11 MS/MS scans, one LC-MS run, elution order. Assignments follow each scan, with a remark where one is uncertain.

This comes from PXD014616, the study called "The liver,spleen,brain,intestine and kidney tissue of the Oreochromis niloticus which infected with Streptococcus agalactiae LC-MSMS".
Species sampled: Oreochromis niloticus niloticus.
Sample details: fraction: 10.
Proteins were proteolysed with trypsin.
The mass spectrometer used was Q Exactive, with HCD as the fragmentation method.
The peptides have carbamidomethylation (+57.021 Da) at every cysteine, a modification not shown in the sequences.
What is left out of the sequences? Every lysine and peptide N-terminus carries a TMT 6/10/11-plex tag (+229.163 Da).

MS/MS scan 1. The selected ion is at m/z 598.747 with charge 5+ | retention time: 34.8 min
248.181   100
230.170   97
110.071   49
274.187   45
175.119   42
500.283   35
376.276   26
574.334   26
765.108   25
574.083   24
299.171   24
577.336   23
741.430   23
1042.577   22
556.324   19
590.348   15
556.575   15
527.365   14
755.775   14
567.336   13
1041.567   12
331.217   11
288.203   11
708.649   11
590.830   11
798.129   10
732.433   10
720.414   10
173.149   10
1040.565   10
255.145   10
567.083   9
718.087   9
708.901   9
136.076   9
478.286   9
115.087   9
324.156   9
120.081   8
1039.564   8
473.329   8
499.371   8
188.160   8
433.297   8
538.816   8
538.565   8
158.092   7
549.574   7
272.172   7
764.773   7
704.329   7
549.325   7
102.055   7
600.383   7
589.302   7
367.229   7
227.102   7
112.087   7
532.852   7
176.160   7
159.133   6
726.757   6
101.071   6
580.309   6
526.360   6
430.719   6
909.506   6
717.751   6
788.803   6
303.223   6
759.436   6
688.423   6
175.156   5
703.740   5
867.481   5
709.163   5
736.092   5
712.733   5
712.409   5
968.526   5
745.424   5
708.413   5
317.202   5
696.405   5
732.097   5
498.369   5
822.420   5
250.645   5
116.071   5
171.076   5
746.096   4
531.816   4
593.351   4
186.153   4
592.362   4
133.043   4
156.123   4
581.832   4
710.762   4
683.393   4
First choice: TEEDRPSKPKPPTAAVPPEVR with an M+1 precursor (99%)
Theoretical neutral mass: 2987.7013 Da
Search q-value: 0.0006
Protein: Reticulon (RTN1, I3KW57)
Assigned peaks:
230.170  intact tag
274.187  y2
175.119  y1
500.283  y4
765.108  b15^3
299.171  y5^2
741.430  b14^3
331.217  b1
798.129  b16^3
718.087  b13^3 iso1
324.156  internal PPE
158.092  y1-NH3
704.329  b4
102.055  imm E
589.302  b3
112.087  imm R-NH3
580.309  y5-NH3
430.719  b5^2
717.751  b13^3
303.223  a1
696.405  y6
250.645  y4^2

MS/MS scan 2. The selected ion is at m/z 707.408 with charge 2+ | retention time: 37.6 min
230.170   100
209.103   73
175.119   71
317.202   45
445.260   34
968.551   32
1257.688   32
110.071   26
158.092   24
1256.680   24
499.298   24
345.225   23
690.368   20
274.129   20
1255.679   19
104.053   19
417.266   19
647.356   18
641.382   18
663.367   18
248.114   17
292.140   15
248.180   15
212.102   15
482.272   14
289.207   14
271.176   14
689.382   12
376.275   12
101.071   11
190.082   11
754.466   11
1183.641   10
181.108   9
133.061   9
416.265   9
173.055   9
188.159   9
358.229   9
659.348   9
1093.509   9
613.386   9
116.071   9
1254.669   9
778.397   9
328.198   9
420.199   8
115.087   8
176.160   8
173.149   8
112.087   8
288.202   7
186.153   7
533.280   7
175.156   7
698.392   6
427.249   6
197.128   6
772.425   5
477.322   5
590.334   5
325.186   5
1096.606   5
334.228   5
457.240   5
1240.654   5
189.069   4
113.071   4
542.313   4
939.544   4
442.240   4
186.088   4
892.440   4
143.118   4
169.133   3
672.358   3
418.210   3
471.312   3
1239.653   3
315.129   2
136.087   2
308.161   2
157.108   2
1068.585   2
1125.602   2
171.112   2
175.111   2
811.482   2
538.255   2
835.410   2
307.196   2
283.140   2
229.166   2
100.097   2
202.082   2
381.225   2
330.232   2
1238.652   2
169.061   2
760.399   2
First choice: SQPVIGQEGLR with an M+1 precursor (99%)
Theoretical neutral mass: 1411.7986 Da
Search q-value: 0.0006
Protein: Complement component 5 (c5, I3IW28)
Assigned peaks:
230.170  intact tag
175.119  y1
317.202  b1
445.260  b2
968.551  y9
158.092  y1-NH3
345.225  y3
417.266  a2
641.382  b4
289.207  a1
271.176  y2-NH3
101.071  imm Q
754.466  b5
659.348  y6
613.386  a4
328.198  y3-NH3
112.087  imm R-NH3
288.202  y2
698.392  prec-NH3^2
427.249  b2-H2O
772.425  y7
325.186  internal QPV
1096.606  y10
457.240  y4-NH3
542.313  b3
939.544  b7
315.129  internal GQE
157.108  y1-H2O
1068.585  b8
1125.602  b9
811.482  b6

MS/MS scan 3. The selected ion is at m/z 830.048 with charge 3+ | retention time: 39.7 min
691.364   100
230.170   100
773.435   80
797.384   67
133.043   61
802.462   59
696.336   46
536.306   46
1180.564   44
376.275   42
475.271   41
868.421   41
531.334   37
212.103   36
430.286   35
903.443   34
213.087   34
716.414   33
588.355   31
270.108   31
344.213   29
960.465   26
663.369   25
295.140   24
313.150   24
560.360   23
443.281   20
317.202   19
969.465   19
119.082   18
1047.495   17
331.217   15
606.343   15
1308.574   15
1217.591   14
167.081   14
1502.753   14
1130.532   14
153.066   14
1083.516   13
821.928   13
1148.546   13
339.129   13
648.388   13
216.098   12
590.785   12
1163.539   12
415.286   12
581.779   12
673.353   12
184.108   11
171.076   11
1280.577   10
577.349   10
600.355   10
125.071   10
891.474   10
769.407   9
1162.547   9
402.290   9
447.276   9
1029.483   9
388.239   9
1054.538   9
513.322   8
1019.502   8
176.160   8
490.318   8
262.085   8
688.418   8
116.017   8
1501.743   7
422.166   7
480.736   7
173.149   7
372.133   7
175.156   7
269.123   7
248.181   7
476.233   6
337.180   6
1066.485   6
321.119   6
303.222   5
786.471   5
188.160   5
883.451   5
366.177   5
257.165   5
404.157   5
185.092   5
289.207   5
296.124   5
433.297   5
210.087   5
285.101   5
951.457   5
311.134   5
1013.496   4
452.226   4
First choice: SITCPDGSTCPNTATCCK (99%)
Theoretical neutral mass: 2487.1268 Da
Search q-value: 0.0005
Protein: Progranulin (LOC109196647, A0A669BEC1)
Assigned peaks:
691.364  b4
230.170  intact tag
797.384  y4
133.043  imm C(cam)
696.336  y3
536.306  y2
1180.564  y8
376.275  y1
868.421  y5
531.334  b3
430.286  b2
903.443  b6
270.108  internal PDG
960.465  b7
663.369  a4
295.140  internal PNT-H2O
313.150  internal PNT
317.202  b1
969.465  y6
1047.495  b8
1308.574  b10
1130.532  b9-H2O
1083.516  y7
1148.546  b9
590.785  y8^2
1163.539  y8-NH3
581.779  y8-H2O^2
673.353  b4-H2O
1280.577  a10
1162.547  y8-H2O
402.290  a2
1029.483  b8-H2O
513.322  b3-H2O
1019.502  a8
372.133  internal CPN
476.233  y6-H2O^2
1066.485  y7-NH3
289.207  a1
951.457  y6-H2O

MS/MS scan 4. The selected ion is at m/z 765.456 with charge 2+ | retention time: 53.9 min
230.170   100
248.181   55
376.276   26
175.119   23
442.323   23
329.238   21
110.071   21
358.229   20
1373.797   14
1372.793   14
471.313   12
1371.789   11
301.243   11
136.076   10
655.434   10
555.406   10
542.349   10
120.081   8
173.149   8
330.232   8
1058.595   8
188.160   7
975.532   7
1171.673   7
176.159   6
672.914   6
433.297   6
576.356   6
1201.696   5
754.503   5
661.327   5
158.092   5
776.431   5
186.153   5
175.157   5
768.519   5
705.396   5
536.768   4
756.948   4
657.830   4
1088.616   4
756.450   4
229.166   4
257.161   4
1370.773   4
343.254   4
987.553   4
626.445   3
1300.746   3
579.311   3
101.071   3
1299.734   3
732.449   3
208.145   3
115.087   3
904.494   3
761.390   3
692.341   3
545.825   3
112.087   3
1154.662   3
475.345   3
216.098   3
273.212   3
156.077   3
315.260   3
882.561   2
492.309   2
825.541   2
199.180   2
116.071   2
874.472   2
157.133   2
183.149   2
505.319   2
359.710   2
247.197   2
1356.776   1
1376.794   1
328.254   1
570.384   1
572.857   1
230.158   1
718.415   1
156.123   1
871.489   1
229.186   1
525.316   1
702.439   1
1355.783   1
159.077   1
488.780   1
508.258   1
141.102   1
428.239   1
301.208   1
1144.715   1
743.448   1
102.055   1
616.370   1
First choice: QLALLNTNSAVR with an M+1 precursor (99%)
Theoretical neutral mass: 1527.8936 Da
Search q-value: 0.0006
Protein: Eukaryotic translation initiation factor 3 subunit I (EIF3I, A0A669CEE3)
Assigned peaks:
230.170  intact tag
175.119  y1
358.229  b1
471.313  b2
655.434  b4
542.349  b3
330.232  a1
1058.595  y10
1171.673  y11
158.092  y1-NH3
768.519  b5
257.161  y2-NH3
987.553  y9
101.071  imm Q
761.390  y7
112.087  imm R-NH3
1154.662  y11-NH3
882.561  b6
874.472  y8

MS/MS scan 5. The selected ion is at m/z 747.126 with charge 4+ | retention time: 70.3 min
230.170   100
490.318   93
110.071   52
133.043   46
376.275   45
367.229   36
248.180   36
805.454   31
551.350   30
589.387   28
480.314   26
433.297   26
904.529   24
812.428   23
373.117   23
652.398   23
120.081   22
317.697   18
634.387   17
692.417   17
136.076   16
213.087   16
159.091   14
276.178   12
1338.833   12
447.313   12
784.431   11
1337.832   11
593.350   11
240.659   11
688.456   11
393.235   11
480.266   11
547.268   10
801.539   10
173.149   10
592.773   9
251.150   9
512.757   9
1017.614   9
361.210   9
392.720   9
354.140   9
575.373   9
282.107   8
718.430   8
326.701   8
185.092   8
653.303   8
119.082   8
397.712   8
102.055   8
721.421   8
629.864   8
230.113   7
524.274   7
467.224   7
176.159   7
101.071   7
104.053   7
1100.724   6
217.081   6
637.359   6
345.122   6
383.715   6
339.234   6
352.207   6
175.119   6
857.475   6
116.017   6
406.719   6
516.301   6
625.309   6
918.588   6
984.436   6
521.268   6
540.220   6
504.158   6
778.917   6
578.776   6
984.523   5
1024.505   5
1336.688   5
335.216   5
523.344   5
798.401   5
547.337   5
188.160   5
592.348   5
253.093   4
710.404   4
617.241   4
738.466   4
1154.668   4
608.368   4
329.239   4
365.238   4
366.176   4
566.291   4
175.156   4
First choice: HLATCPDCMLWTDHLVSEVGGK with an M+1 precursor (99%)
Theoretical neutral mass: 2983.4760 Da
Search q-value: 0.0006
Assigned peaks:
230.170  intact tag
490.318  y3
110.071  imm H
133.043  imm C(cam)
376.275  y1
367.229  b1
805.454  y6
551.350  b3
589.387  y4
480.314  b2
433.297  y2
904.529  y7
812.428  b5
373.117  internal CPD
652.398  b4
317.697  b4-H2O^2
634.387  b4-H2O
213.087  internal PD
159.091  imm W
276.178  b3^2
784.431  a5
240.659  b2^2
592.773  b8^2
251.150  internal HL
512.757  b7^2
1017.614  y8
354.140  internal TDH
718.430  y5
326.701  b4^2
185.092  internal PD-CO
397.712  b5-H2O^2
102.055  imm E
467.224  internal TDHL
104.053  imm M
217.081  internal TD
339.234  a1
406.719  b5^2
984.436  b14^2
540.220  internal WTDH
504.158  internal PDCM
778.917  y12^2
1024.505  b7
253.093  internal DH
617.241  internal PDCML
1154.668  y9
366.176  internal DHL

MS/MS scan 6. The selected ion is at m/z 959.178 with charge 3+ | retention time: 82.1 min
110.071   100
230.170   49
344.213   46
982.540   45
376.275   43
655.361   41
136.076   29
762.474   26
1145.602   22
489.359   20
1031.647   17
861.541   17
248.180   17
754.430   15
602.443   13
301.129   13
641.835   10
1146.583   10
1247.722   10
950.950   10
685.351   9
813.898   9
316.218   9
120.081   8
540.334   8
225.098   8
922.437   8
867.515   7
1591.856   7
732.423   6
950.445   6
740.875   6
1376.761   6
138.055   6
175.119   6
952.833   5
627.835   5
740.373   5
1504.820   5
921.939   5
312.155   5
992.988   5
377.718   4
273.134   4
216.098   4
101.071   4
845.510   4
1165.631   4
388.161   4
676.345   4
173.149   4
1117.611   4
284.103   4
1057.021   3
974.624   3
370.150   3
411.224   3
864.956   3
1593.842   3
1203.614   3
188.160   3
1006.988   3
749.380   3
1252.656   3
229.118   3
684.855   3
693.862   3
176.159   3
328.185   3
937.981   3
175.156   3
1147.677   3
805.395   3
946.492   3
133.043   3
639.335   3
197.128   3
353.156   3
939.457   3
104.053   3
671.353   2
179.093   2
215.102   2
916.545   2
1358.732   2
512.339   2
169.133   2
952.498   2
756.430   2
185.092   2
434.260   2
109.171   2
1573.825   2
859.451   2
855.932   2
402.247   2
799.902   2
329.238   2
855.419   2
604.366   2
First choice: NPVDVIDYHSQETDGLVCLLK with an M+2 precursor (99%)
Theoretical neutral mass: 2872.5046 Da
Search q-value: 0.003
Protein: Tyrosine-protein kinase (SYK, I3JZ29)
Assigned peaks:
110.071  imm H
230.170  intact tag
344.213  b1
982.540  b7
376.275  y1
655.361  b4
136.076  imm Y
762.474  y4
1145.602  b8
489.359  y2
1031.647  y7
861.541  y5
754.430  b5
602.443  y3
301.129  internal YH
641.835  b9^2
1247.722  y9
950.950  b15^2 iso1
685.351  b10^2
813.898  b12^2
316.218  a1
540.334  b3
225.098  internal HS
922.437  b14^2 iso1
867.515  b6
1591.856  y12
950.445  b15^2
740.875  b11-H2O^2 iso1
1376.761  y10
952.833  prec-NH3^3
740.373  b11-H2O^2
1504.820  y11
921.939  b14^2
312.155  internal PVD
273.134  internal YH-CO
216.098  internal SQ
101.071  imm Q
388.161  internal YHS
676.345  b10-H2O^2
1117.611  a8
974.624  y6
370.150  internal YHS-H2O
411.224  internal PVDV
864.956  y13^2
1006.988  b16^2
749.380  b11^2
229.118  internal ID
328.185  internal DVI
937.981  y14-NH3^2
805.395  b12-NH3^2
946.492  y14^2
133.043  imm C(cam)
639.335  internal PVDVID
197.128  internal PV
353.156  internal HSQ
215.102  internal VD
512.339  a3
169.133  internal PV-CO
952.498  prec-H2O^3
855.419  b13-H2O^2

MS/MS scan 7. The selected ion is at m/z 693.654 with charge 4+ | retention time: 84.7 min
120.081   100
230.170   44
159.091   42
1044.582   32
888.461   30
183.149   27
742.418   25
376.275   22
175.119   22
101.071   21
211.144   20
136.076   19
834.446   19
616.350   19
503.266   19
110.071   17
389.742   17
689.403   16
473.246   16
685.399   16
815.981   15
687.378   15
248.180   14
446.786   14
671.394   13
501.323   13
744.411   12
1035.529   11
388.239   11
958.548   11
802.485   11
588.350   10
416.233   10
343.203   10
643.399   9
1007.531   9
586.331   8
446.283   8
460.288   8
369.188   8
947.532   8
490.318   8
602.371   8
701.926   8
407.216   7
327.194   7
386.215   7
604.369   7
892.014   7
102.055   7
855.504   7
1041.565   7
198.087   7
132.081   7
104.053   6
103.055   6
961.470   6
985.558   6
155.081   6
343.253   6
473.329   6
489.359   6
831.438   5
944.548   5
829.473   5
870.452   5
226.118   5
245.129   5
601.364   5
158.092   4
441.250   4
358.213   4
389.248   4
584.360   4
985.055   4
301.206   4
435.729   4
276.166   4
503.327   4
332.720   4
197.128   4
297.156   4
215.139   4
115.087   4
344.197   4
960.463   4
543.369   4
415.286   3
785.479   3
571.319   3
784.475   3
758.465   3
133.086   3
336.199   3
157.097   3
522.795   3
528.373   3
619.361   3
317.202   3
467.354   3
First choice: SAITSLWGKIDVGEIGPQALTR with an M+1 precursor (99%)
Theoretical neutral mass: 2769.5795 Da
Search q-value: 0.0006
Protein: Hemoglobin subunit epsilon 1 (HBE1, A0A669DNM1)
Assigned peaks:
230.170  intact tag
159.091  imm W
742.418  y7
175.119  y1
101.071  imm Q
689.403  b5
685.399  y6
815.981  b11^2
671.394  b5-H2O
501.323  b3
388.239  b2
958.548  b14^2
802.485  b6
588.350  y5
343.203  y6^2
643.399  internal GKID
460.288  y4
602.371  b4
701.926  b9^2
892.014  y15^2
102.055  imm E
855.504  y8
1041.565  y10
985.558  y16^2 iso1
473.329  a3
601.364  internal WGK
158.092  y1-NH3
389.248  y3
584.360  b4-H2O
985.055  y16^2
276.166  y2
297.156  internal PQA
785.479  b6-H2O iso1
571.319  y5-NH3
784.475  b6-H2O
758.465  b10^2
528.373  internal GKI
317.202  b1

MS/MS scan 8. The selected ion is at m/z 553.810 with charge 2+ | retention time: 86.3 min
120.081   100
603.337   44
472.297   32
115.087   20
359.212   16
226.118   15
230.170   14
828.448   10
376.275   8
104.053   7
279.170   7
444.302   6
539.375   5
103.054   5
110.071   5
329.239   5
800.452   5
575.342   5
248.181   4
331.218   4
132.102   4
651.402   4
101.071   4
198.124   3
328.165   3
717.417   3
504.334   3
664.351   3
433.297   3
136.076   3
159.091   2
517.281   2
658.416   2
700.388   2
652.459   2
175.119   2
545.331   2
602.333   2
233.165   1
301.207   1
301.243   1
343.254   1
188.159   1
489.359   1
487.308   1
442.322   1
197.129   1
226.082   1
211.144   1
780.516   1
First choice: EIMPQFL (98%)
Theoretical neutral mass: 1105.6045 Da
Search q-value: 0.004
Protein: Aldehyde dehydrogenase 9 family, member A1a, tandem duplicate 2 (ALDH9A1, A0A669CND6)
Assigned peaks:
120.081  imm F
603.337  b3
472.297  b2
359.212  b1
226.118  internal PQ
230.170  intact tag
828.448  b5
104.053  imm M
279.170  y2
444.302  a2
800.452  a5
575.342  a3
331.218  a1
132.102  y1
101.071  imm Q
198.124  internal PQ-CO
700.388  b4

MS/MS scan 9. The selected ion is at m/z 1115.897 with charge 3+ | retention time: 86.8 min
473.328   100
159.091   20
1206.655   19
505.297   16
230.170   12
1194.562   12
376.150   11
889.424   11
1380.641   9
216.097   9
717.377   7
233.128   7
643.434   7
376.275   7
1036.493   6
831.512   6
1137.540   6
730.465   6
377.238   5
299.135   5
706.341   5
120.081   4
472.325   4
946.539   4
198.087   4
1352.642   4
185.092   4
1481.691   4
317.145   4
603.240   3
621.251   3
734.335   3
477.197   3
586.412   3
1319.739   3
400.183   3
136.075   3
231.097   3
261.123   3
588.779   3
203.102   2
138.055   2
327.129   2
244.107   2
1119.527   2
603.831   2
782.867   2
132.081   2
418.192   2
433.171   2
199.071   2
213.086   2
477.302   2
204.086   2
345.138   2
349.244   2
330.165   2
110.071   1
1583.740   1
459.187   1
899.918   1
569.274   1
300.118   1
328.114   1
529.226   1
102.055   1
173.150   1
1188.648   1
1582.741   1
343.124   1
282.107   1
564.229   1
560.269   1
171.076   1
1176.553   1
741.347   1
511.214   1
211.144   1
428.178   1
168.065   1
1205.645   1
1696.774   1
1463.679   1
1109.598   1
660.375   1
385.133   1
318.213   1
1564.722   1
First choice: FQPDGDFTGWTTNTEVLPYDTSGIPK with an M+1 precursor (98%)
Theoretical neutral mass: 3343.6654 Da
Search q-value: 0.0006
Assigned peaks:
473.328  y2
159.091  imm W
1206.655  y9
505.297  b2
230.170  intact tag
1194.562  b9
376.150  internal PYD
889.424  b6
1380.641  b10
216.097  internal TN
717.377  b4
233.128  internal PY-CO
643.434  y4
376.275  y1
1036.493  b7
831.512  y6
1137.540  b8
730.465  y5
377.238  b1
299.135  internal TTN-H2O
120.081  imm F
946.539  y7
198.087  internal TN-H2O
1352.642  a10
185.092  internal PD-CO
1481.691  b11
317.145  internal TTN
621.251  internal PYDTSG
477.197  internal PYDT
586.412  y3
1319.739  y10
136.075  imm Y
231.097  internal TE
261.123  internal PY
203.102  internal TT
327.129  internal NTE-H2O
244.107  internal GW
1119.527  b8-H2O
603.831  y9^2
418.192  internal TTNT
213.086  internal PD
477.302  a2
345.138  internal NTE
349.244  a1
330.165  internal TEV
1583.740  b12 iso1
102.055  imm E
1188.648  y9-H2O
1582.741  b12
564.229  internal PYDTS
1176.553  b9-H2O
211.144  internal LP
1696.774  b13
1463.679  b11-H2O
1109.598  y8
660.375  y10^2
385.133  internal PDGD
1564.722  b12-H2O

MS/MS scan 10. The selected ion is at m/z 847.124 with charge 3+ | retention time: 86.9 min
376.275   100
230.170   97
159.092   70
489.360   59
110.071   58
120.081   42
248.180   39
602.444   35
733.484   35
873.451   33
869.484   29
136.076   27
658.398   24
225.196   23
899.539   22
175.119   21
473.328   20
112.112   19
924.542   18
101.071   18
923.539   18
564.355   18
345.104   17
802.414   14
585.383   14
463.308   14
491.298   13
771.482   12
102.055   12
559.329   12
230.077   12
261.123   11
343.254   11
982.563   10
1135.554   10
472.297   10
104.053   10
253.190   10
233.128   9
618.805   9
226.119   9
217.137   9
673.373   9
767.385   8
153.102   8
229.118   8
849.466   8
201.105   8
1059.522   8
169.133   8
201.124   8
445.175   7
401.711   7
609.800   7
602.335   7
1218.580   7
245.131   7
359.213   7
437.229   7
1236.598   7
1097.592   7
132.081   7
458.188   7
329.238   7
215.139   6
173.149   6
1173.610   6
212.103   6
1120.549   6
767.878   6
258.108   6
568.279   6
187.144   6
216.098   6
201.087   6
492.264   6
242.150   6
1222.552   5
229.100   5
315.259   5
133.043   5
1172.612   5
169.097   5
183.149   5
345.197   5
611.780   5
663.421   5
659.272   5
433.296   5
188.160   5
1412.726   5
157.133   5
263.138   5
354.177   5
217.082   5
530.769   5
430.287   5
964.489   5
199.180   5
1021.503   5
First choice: DASVAEAWLIAQ[Deamidated]EPYVTSK with an M+2 precursor (65%); else DASVAEAWLIAQEPYVTSK with an M+3 precursor (25%)
Protein: Spectrin beta chain (SPTB, A0A669F657)
Assigned peaks (first sequence):
376.275  y1
230.170  intact tag
159.092  imm W
873.451  b7
136.076  imm Y
924.542  y6 iso1
923.539  y6
564.355  y3
802.414  b6
463.308  y2
102.055  imm E
673.373  b5
1059.522  b8
602.335  b4
1173.610  b9 iso1
1172.612  b9
345.197  b1
663.421  y4

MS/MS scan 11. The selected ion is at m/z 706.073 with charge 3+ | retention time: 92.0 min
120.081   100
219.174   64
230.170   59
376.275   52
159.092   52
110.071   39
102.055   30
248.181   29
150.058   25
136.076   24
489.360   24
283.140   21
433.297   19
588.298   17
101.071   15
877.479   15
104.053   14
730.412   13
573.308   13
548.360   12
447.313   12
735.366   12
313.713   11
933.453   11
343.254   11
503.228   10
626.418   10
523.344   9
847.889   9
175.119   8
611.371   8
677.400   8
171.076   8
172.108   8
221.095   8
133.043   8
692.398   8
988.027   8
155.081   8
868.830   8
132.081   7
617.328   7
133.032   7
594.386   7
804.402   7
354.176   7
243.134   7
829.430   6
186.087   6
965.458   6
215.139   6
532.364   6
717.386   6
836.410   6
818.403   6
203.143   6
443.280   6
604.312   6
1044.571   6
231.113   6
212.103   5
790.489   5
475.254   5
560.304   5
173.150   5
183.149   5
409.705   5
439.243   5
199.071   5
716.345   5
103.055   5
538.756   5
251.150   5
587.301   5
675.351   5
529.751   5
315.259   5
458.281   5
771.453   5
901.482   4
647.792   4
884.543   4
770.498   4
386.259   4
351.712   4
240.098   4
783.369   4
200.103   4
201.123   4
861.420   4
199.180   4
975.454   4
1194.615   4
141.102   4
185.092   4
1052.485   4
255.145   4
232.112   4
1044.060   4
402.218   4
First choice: LCNIFFTSLLETAK with an M+1 precursor (99%)
Theoretical neutral mass: 2114.1851 Da
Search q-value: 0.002
Protein: Exocyst complex component 8 (EXOC8, I3KPK8)
Assigned peaks:
120.081  imm F
230.170  intact tag
376.275  y1
102.055  imm E
877.479  b5
730.412  b4
548.360  y3
447.313  y2
343.254  b1
677.400  y4
133.043  imm C(cam)
617.328  b3
443.280  y6-H2O^2
790.489  y5
315.259  a1
1194.615  b8-H2O